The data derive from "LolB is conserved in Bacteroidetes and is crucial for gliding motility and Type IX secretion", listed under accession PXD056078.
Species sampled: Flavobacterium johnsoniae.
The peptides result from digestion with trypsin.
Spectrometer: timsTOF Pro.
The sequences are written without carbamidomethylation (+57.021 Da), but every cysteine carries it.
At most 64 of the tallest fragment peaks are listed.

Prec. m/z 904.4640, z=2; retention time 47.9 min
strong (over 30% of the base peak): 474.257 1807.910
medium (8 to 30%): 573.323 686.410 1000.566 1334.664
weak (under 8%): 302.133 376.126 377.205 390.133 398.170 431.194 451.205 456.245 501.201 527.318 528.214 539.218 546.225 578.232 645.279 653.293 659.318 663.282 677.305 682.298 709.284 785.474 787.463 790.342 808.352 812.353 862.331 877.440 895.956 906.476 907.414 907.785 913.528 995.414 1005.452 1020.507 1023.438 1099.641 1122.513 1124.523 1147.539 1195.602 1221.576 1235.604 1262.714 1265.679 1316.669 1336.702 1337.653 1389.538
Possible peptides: {"LGMEDYVSQVLVPTEK": "high, 99%"}
Molecular formula: C80H130N18O27S
Monoisotopic mass: 1806.9074 Da
Precursor error: +3.4 ppm
Share of listed intensity explained: 84%
Cleavages seen: 10 of 15
From protein: Transcription termination/antitermination protein NusG (nusG, A0A1M5U8Q4)
Location: 33-48
Taxon: Flavobacterium johnsoniae
Precursor neutral mass: 1806.913 Da
Order not shown by the fragments: L1-E4, T14-K16
Assigned peaks: 377.205 is y3+; 431.194 is b4+; 456.245 is y4-H2O+; 474.257 is y4+; 528.214 is b5-H2O+; 546.225 is b5+; 573.323 is y5+; 686.410 is y6+; 709.284 is b6+; 785.474 is y7+; 790.342 is b7-H2O+; 808.352 is b7+; 895.956 is precursor-NH3++; 913.528 is y8+; 1000.566 is y9+; 1005.452 is b9-H2O+; 1023.438 is b9+; 1099.641 is y10+; 1122.513 is b10+; 1235.604 is b11+; 1262.714 is y11+; 1316.669 is b12-H2O+; 1334.664 is b12+; 1807.910 is precursor+